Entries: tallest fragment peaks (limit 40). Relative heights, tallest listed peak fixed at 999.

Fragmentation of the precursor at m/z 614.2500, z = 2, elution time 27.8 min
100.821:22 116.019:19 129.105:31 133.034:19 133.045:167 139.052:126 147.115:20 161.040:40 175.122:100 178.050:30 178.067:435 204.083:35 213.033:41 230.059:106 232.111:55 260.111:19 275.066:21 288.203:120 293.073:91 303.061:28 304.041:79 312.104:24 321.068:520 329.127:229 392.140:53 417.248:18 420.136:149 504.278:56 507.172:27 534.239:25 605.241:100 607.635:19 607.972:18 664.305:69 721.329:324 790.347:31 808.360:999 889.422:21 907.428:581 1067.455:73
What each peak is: y(2) at 288.203; y(3) at 417.248; y(4) at 504.278; y(5) at 664.305; y(6) at 721.329; y(7) at 808.360; y(8) at 907.428; y(9) at 1067.455; y(9)^2 at 534.239; b(2) at 321.068; b(3) at 420.136; b(4) at 507.172; y(7)-H2O at 790.347; y(8)-H2O at 889.422; b(2)-H2O at 303.061; a(1) at 133.045; a(2) at 293.073; a(3) at 392.140; precursor-H2O^2 at 605.241
Best hit: C[+57.0215]C[+57.0215]VSGC[+57.0215]SEIR (near certain)
Mods: carbamidomethylation on C1, carbamidomethylation on C2 and carbamidomethylation on C6
Precursor error: +1.0 ppm
Explained intensity: 70%
Bond coverage: 8 of 9
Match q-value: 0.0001
Residues the ladder does not order: I9-R10

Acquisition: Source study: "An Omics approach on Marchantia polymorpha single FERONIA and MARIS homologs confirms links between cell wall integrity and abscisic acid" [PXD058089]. Source species: Marchantia polymorpha. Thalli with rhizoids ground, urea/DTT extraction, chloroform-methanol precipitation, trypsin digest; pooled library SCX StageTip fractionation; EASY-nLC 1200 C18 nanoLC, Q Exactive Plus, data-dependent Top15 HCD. Proteins were proteolysed with trypsin. The instrument was Q Exactive Plus, and the fragmentation method was HCD.